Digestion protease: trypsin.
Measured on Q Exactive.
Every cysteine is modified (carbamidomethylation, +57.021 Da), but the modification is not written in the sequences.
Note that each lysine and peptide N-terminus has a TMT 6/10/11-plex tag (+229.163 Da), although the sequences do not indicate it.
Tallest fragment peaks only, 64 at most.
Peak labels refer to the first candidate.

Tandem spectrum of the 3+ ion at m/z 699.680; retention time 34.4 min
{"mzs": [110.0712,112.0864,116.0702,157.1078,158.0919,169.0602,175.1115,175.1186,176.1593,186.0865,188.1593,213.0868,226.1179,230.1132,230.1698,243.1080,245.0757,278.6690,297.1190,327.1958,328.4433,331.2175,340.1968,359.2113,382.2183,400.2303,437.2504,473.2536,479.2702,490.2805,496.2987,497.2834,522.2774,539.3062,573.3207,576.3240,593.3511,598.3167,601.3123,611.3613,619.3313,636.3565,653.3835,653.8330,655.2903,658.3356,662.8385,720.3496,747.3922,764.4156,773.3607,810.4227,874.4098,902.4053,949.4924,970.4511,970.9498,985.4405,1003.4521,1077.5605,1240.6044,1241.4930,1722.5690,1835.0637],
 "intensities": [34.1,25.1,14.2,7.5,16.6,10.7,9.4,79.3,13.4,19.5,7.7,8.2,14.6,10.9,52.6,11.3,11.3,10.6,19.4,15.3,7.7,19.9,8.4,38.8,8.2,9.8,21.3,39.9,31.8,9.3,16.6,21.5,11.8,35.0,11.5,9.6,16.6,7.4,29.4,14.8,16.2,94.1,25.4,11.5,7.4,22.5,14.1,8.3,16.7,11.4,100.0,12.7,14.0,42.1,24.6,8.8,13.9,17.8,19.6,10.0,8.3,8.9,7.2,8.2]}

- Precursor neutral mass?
  Mass (neutral) 2096.018 Da, computed as (m/z − 1.00728) × 3.

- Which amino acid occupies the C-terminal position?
  Arginine (R)

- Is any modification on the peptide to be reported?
  No, nothing to report.

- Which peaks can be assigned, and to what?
  773.3607: b5, 636.3565: y5-NH3, 175.1186: y1, 230.1698: cleaved tag, 902.4053: b6, 473.2536: b2, 359.2113: b1, 539.3062: y4-NH3, 479.2702: int(PPQR), 601.3123: b3, 653.3835: y5, 112.0864: imm(R-NH3), 949.4924: y8-NH3, 658.3356: b4, 331.2175: y2, 1003.4521: b7, 186.0865: int(QG), 985.4405: b7-H2O, 158.0919: y1-NH3, 327.1958: y5^2, 226.1179: int(QP), 662.8385: y11^2, 874.4098: a6, 573.3207: a3, 653.8330: y11-H2O^2, 764.4156: y6-NH3, 245.0757: int(DE), 243.1080: int(NQ), 230.1132: int(TQ), 278.6690: y4^2, 1077.5605: y9-NH3, 720.3496: y12^2, 382.2183: int(PQR), 157.1078: y1-H2O, 598.3167: y10^2

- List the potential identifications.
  {"ENQGDETQGQQPPQRR": "confident"}

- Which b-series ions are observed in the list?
  b1, b2, b3, b4, b5, b6 and b7.

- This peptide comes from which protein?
  Y-box-binding protein 1 (YBX1, P67809), residues 265 to 280.

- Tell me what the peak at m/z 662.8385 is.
  m/z: 662.8385 | Ion: y11^2 | Description: the last 11 residues (ETQGQQPPQRR), charge 2+

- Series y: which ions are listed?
  y1, y2, y4, y5, y10, y11 and y12.